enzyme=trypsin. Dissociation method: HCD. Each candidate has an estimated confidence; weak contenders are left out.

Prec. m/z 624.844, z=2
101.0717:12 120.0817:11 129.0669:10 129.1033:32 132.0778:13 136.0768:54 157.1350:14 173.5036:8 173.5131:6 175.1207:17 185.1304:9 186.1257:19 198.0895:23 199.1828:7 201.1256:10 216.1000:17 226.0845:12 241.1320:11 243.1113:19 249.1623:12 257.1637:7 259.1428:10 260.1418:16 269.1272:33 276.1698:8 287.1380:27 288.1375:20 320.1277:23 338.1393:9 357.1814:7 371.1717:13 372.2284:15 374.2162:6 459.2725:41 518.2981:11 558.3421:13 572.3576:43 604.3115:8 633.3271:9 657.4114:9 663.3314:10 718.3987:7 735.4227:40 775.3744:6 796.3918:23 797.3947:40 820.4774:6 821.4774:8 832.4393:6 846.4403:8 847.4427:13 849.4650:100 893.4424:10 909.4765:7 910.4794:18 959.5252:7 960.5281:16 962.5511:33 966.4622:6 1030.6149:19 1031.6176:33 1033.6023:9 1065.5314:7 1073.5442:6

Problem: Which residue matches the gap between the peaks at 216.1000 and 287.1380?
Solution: Here the gap is 71.0380, a match for alanine (A) with its residue mass of 71.0371.

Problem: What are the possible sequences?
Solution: AGSAINYIGNIR - 99%

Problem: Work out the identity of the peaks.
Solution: 175.1207 [y1]; 459.2725 [y4]; 572.3576 [y5]; 735.4227 [y6]; 849.4650 [y7]; 962.5511 [y8]; 129.0669 [b2]; 216.1000 [b3]; 287.1380 [b4]; 847.4427 [b9]; 718.3987 [y6-17]; 832.4393 [y7-17]; 198.0895 [b3-18]; 269.1272 [b4-18]; 101.0717 [a2]; 259.1428 [a4]; 157.1350 [internal-AI-28]; 185.1304 [internal-AI]; 136.0768 [Y immonium]

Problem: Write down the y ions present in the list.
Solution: y1, y4, y5, y6, y7 and y8.

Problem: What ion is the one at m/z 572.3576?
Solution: The m/z 572.3576 peak is y5, meaning the last 5 residues (IGNIR), charge 1+.

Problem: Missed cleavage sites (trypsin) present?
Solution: Missed sites: 0.